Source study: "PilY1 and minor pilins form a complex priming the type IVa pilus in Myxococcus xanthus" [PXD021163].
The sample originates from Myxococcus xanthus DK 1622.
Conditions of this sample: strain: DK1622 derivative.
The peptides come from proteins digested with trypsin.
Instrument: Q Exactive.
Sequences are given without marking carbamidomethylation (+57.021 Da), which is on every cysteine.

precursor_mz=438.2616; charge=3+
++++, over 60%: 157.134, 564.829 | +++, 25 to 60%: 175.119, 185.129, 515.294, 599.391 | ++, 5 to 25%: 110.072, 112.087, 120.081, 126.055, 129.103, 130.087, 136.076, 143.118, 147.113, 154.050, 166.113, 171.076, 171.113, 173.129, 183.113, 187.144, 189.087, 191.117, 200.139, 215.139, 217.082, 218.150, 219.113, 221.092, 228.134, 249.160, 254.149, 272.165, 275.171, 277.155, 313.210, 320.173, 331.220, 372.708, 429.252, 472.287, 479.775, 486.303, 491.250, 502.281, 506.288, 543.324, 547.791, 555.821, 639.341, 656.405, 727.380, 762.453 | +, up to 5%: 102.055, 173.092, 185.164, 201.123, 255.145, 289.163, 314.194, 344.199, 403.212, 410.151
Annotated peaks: 112.087 = immonium R-17, 143.118 = internal-VA-28, 157.134 = a2, 166.113 = y2(2+), 171.113 = internal-VA, 173.092 = internal-AT, 175.119 = y1, 185.129 = b2, 187.144 = internal-TL-28, 215.139 = internal-TL, 313.210 = y2-18, 314.194 = y2-17, 331.220 = y2, 344.199 = y6(2+), 372.708 = y7(2+), 429.252 = y8(2+), 479.775 = y9(2+), 506.288 = y10-18(2+), 515.294 = y10(2+), 555.821 = y11-18(2+), 564.829 = y11(2+), 727.380 = y7-17
Proposed peptide: AIVATLGAIGDRR - confident, 99%
Modified residues: none
Mass error: +0.5 ppm
Explained intensity: 54%
Bonds covered: 8 of 12
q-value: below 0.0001
Protein match: PBS lyase HEAT-like repeat protein (MXAN_1397, Q1DCG9)
Residues: 115-127
Protein's organism: Myxococcus xanthus
Measured neutral mass: 1311.763 Da